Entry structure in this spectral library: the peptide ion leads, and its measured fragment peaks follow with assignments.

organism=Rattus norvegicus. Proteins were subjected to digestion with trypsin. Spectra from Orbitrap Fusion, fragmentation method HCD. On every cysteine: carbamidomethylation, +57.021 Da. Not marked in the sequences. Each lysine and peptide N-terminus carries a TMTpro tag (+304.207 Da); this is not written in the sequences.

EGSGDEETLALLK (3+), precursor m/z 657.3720
120.081	202	?
136.076	30	?
157.134	72	int. LA-CO
167.082	47	?
173.056	49	int. GD
185.093	32	?
185.129	63	int. LA
187.145	83	int. TL-CO
195.077	128	?
199.181	32	?
213.088	201	int. ET-H2O
215.140	63	int. TL
225.700	32	?
230.171	128	?
231.098	32	int. ET
232.177	30	?
233.181	72	?
241.082	122	int. EE-H2O
245.077	98	int. DE
259.093	77	int. EE
302.099	41	int. GDE
305.215	149	intact tag
306.109	28	?
317.110	27	int. GSGD
324.120	104	?
342.130	63	?
366.679	79	?
375.684	47	?
388.289	53	?
418.300	37	?
431.200	77	?
434.258	210	b1
440.205	71	?
450.317	33	?
451.321	999	y1
452.284	25	?
491.280	108	b2
504.727	45	?
532.249	35	?
537.240	64	?
546.246	79	?
546.747	137	?
550.316	35	a3
555.251	86	?
555.753	101	?
560.302	42	b3-H2O
564.406	613	y2
578.312	187	b3
588.791	26	?
589.292	28	?
617.324	58	b4-H2O
635.334	181	b4
677.490	192	y3
732.350	46	b5-H2O
748.527	144	y4
750.360	660	b5
851.408	64	a6
861.392	25	b6-H2O
879.403	493	b6
980.452	42	a7
1008.447	230	b7
1065.465	44	?
1091.484	316	b8-H2O
1109.495	146	b8
Probability: 0.99

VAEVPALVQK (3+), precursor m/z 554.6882
120.081	14	?
136.076	11	?
141.102	169	int. PA-CO
169.097	388	int. PA
185.129	11	int. AL
185.165	66	int. LV-CO
187.108	12	?
194.648	24	?
197.129	10	int. VP
211.108	10	?
213.160	14	int. LV
226.164	24	y1²⁺
228.135	19	int. VQ
230.171	84	?
232.177	20	?
233.181	33	?
254.187	24	?
268.166	13	int. VPA
281.188	77	?
281.680	66	y2-NH3²⁺
282.182	132	int. PAL
290.193	12	y2²⁺
302.685	18	?
305.215	139	intact tag
352.220	40	?
353.255	22	?
376.289	88	a1
381.250	13	int. VPAL
388.289	43	?
400.747	24	?
404.284	273	b1
447.326	12	a2
450.318	15	?
451.321	436	y1
461.305	14	?
475.321	195	b2
561.370	66	y2-H2O
562.353	192	y2-NH3
576.369	96	a3
579.380	325	y2
603.360	30	?
604.364	999	b3
643.412	17	?
675.438	105	a4
678.448	140	y3
685.422	22	b4-H2O
702.430	33	?
703.432	950	b4
791.532	28	y4
800.485	46	b5
843.527	42	a6
862.570	12	y5
871.522	271	b6
984.607	17	b7
Probability: 0.99

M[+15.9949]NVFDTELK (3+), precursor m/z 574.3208
120.081	852	imm. F
140.071	30	?
141.102	46	?
144.066	30	?
169.098	71	?
170.045	29	?
171.077	33	?
180.632	157	?
185.093	32	?
186.124	51	?
189.087	45	int. DT-CO
197.129	56	?
199.072	120	int. DT-H2O
203.103	93	int. TE-CO
213.087	38	int. TE-H2O
215.139	28	?
217.082	111	int. DT
226.629	179	?
229.141	37	?
230.171	155	?
231.098	89	int. TE
232.178	29	?
233.181	61	?
235.108	53	int. FD-CO
251.651	58	?
252.134	43	?
261.140	111	?
263.103	106	int. FD
269.653	47	?
278.675	376	?
283.651	92	?
300.120	31	?
305.215	295	intact tag
310.674	361	?
319.187	191	?
328.115	60	?
333.185	45	?
346.140	105	int. FDT-H2O
360.257	42	?
364.151	39	int. FDT
388.252	135	?
388.289	48	?
448.285	30	?
450.318	29	?
451.321	999	y1
452.251	555	b1
474.301	66	?
502.296	379	b2-CH4SO
538.299	109	a2
564.406	554	y2
566.294	963	b2
601.365	241	b3-CH4SO
637.368	215	a3
665.363	456	b3
675.437	45	y3-H2O
693.448	70	y3
720.438	29	?
748.433	55	b4-CH4SO
794.496	50	y4
812.431	55	b4
863.460	108	b5-CH4SO
909.523	34	y5
927.459	56	b5
946.497	30	?
Probability: 0.99

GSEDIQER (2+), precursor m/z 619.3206
157.108	21	y1-H2O
158.092	147	y1-NH3
173.500	50	?
175.119	676	y1
201.123	38	int. DI-CO
229.118	22	int. DI
230.170	99	?
232.177	21	?
233.180	34	?
240.098	28	int. QE-H2O
241.082	35	?
242.150	57	int. IQ
245.077	22	int. ED
252.098	24	?
258.108	51	int. QE
269.124	89	?
287.135	80	y2-NH3
304.161	88	y2
305.214	35	intact tag
332.109	83	int. SED
354.177	29	?
362.236	56	b1
371.192	24	int. IQE
380.156	35	?
389.131	37	?
397.183	95	?
398.167	76	?
415.193	95	y3-NH3
432.220	90	y3
445.193	21	int. SEDI
449.268	43	b2
528.278	29	y4-NH3
532.201	21	?
533.200	28	?
537.215	19	?
538.220	29	?
545.304	999	y4
555.288	21	?
571.832	24	?
578.310	74	b3
623.309	19	?
643.304	41	y5-NH3
660.331	184	y5
693.337	609	b4
806.421	112	b5
876.404	44	y7
933.428	27	?
934.480	39	b6
990.448	27	?
1008.471	52	?
1059.473	80	?
1060.475	89	?
1062.483	51	?
1063.484	75	?
1065.492	136	?
1076.498	228	?
1077.498	421	?
1080.508	235	?
1081.511	308	?
1082.515	450	?
1106.498	20	?
1107.501	23	?
1109.504	22	?
1110.510	24	?
Probability: 0.99